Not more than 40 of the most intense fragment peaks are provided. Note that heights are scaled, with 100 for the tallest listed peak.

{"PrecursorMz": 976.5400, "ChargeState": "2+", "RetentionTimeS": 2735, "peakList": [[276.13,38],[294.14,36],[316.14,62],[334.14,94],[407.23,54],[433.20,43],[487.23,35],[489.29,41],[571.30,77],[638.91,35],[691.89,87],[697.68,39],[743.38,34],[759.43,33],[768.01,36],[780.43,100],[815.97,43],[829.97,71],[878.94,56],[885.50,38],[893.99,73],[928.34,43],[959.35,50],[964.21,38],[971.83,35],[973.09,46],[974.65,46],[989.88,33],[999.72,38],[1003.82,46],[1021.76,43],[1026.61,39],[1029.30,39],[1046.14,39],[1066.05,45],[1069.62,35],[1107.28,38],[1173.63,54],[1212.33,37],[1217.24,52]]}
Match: YTSVAPVLRGQPIYIQF
Match probability: 0.90
Mods: none
Bond coverage: 5 of 16
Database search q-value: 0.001
Protein: Polypyrimidine tract-binding protein 1 (Ptbp1, P17225)
Protein positions: 113-129
Protein's organism: Mus musculus
Marked peaks: y2 at 294.14 | y3 at 407.23 | y6 at 780.43 | b13++ at 691.89 | b15++ at 829.97 | b16++ at 893.99 | y2-H2O at 276.13 | b3-H2O at 334.14 | b4-H2O at 433.20

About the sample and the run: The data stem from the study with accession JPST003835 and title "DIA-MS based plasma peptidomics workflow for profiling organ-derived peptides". Source organism: Mus musculus. The sample: material: muscle; extract: endogenous peptide extract. Protease digestion: not performed. Acquisition instrument: timsTOF HT.